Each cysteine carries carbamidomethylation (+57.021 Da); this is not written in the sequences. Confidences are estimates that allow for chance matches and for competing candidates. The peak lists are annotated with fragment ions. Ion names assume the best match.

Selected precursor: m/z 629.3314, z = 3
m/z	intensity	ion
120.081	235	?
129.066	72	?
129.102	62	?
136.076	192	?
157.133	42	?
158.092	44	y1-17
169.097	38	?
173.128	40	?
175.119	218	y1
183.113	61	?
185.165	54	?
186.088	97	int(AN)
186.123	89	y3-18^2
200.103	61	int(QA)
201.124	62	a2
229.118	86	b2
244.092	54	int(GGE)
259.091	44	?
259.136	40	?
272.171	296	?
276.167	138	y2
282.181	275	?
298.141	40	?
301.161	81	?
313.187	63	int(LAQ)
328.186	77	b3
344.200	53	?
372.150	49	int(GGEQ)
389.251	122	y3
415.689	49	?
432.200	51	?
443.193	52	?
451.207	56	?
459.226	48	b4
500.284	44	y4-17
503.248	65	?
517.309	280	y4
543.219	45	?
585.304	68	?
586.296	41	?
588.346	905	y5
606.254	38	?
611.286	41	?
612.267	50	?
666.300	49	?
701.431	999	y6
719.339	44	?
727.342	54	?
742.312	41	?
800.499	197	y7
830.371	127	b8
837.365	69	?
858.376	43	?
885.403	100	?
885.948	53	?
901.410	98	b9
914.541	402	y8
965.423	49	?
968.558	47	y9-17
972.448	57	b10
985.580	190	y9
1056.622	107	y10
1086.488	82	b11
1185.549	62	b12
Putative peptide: IS(fo)VMGGEQAANVLAQITR [40%]; alternatively (fo)-ISVMGGEQAANVLAQITR [15%]
Too few site-determining ions to place the modification firmly.
Measured neutral mass: 1884.972 Da

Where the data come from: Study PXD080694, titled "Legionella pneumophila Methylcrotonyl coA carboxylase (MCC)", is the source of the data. The study's record names Legionella pneumophila subsp. pneumophila and Legionella pneumophila subsp. pneumophila str. Philadelphia 1. Endogenous methylcrotonyl-CoA carboxylase from Legionella pneumophila was purified by affinity chromatography and resolved by SDS-PAGE. Excised gel bands were analysed by mass spectrometry to confirm the protein components identified in the cryo-EM structure. The sample: strain: Philadelphia 1 (ATCC 33152); extract: StrepXT affinity purification, SDS-PAGE gel band. Cleaved with trypsin. The spectra were recorded on Orbitrap Exploris 240.